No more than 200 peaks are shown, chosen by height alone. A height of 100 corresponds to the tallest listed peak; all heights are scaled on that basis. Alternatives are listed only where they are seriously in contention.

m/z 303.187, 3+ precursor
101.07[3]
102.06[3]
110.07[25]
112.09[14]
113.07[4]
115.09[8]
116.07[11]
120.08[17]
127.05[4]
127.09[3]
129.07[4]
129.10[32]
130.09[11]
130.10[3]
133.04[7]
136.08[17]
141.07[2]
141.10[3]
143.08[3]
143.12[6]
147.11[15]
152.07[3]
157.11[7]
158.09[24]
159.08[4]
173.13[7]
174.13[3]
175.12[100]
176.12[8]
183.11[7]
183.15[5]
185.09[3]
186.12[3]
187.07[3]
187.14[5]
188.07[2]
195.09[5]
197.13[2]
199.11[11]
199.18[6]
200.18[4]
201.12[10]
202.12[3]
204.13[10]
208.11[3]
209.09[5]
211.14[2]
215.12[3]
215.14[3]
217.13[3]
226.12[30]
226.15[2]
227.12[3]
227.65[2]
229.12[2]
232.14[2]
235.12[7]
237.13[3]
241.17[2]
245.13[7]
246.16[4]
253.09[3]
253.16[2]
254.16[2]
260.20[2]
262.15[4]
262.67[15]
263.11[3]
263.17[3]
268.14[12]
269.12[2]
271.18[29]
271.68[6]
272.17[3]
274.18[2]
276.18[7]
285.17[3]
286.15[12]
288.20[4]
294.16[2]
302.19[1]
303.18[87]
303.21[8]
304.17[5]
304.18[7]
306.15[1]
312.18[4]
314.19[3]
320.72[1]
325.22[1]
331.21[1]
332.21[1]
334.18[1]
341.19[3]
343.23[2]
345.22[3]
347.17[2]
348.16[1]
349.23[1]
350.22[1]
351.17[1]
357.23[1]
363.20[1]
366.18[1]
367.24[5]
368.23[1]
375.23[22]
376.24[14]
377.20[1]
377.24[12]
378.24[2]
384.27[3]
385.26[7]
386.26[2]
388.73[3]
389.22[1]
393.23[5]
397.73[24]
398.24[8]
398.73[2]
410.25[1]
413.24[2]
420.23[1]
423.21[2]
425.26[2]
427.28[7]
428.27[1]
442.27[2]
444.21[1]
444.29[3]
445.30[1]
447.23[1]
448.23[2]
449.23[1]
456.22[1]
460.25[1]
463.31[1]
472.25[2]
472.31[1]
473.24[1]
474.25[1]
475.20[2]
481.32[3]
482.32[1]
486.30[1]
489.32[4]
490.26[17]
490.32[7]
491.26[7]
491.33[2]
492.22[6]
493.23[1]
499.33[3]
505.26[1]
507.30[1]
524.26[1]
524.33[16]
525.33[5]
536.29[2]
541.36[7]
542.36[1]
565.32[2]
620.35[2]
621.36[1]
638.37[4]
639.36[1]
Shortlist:
- QPPVTPLR: moderate
Neutral mass: 906.539 Da
Fragment ions: 101.07 a1 | 112.09 immonium R-NH3 | 157.11 y1-H2O | 158.09 y1-NH3 | 175.12 y1 | 176.12 y1 isotope | 208.11 b2-H2O | 209.09 b2-NH3 | 226.12 b2 | 227.12 b2 isotope | 271.18 y2-NH3 | 288.20 y2 | 367.24 y3-H2O | 368.23 y3-NH3 | 385.26 y3 | 486.30 y4 | 620.35 b6

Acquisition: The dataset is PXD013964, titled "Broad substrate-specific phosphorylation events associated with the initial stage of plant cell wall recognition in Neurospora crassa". The sample is from Neurospora crassa. Enzymatic digestion was performed using trypsin. The instrument used was Q Exactive.